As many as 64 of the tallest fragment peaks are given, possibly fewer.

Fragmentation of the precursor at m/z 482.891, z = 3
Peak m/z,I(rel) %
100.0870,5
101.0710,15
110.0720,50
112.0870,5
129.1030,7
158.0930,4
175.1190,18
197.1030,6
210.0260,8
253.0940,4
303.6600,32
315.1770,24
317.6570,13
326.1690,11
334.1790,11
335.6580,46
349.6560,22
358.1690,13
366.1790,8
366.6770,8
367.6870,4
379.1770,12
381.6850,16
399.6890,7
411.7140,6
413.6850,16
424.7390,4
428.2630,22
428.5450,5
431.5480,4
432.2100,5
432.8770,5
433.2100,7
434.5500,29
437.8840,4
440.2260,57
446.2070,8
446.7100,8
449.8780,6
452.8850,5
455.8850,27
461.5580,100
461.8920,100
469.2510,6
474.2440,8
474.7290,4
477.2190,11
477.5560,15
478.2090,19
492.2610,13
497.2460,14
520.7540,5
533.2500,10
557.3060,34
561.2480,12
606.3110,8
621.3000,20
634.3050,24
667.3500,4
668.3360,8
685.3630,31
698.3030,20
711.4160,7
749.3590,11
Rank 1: GREM[Oxidation]AHQEIGM[Oxidation]R [firm]
Mods: oxidation on M4 and oxidation on M11; Theoretical neutral mass: 1445.6504 Da; Cleavages seen: 6 of 11; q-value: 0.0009; Protein: Translation initiation factor IF-3 (infC, A0AAW9D4B4); Position in protein: 65-76; Species: Burkholderia thailandensis; Neutral mass: 1445.651 Da; Order not fixed by the main ion series: G1-A5, G10-M11
Fragment matches: y1 = 175.1190; y3 = 379.1770; y4 = 492.2610; y5 = 621.3000; y6 = 749.3590; b5 = 561.2480; b6 = 698.3030; b6++ = 349.6560; b7++ = 413.6850; b8++ = 478.2090; y1-NH3 = 158.0930; y4-CH4SO = 428.2630; y5-CH4SO = 557.3060; y6-CH4SO = 685.3630; y6-H2O++ = 366.1790; y6-NH3++ = 366.6770; b2-NH3 = 197.1030; b5-CH4SO = 497.2460; b6-CH4SO = 634.3050; a3 = 315.1770; a5 = 533.2500; parent-CH4SO+++ = 461.5580; parent-NH3+++ = 477.2190; immonium Q = 101.0710; immonium H = 110.0720; immonium R-NH3 = 112.0870; parent-CH4SO+++ M+1 = 461.8920; parent-NH3+++ M+1 = 477.5560

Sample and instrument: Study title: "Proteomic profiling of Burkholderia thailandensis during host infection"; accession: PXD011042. Organisms in this study: Homo sapiens and Burkholderia thailandensis. Recorded for this sample: extract: total lysate (input); fraction: gel band 9. Protein cleavage by trypsin. The experiment used Q Exactive as its mass spectrometer.